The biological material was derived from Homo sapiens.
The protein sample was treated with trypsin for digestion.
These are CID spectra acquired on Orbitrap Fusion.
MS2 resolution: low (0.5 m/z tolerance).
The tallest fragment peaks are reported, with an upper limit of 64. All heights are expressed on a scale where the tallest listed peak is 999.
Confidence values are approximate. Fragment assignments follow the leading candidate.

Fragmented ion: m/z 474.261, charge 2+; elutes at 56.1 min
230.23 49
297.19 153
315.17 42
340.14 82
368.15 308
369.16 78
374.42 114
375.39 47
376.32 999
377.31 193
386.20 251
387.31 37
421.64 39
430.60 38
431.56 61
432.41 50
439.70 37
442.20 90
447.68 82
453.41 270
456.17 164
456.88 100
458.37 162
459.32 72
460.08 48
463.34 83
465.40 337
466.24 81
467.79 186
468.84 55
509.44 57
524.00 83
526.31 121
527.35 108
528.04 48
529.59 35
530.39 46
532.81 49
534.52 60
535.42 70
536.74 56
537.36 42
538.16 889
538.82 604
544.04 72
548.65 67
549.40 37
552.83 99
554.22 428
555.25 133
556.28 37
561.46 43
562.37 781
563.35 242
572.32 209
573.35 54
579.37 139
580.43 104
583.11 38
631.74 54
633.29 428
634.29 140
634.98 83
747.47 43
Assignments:
376.32 → y1 +K(+229.16)
562.37 → y2 +W
633.29 → y3 +A
315.17 → b4
386.20 → b5 +A
572.32 → b6 +W
297.19 → b4-H2O
368.15 → b5-H2O
554.22 → b6-H2O
230.23 → a3
465.40 → p-H2O++
369.16 → b5-H2O iso1
377.31 → y1 iso1
387.31 → b5 iso1
555.25 → b6-H2O iso1
563.35 → y2 iso1
573.35 → b6 iso1
634.29 → y3 iso1
Putative peptide: (+42.01)-AGSGAWK(+229.16)
Confidence in the match: very likely
PTMs: acetylation on the N-terminus and a TMT 6/10/11-plex tag on K7; Backbone bonds with an ion: 3 of 6; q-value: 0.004; Protein match: Probable proton-coupled zinc antiporter SLC30A4 (SLC30A4, O14863); Organism: Homo sapiens; Measured neutral mass: 946.507 Da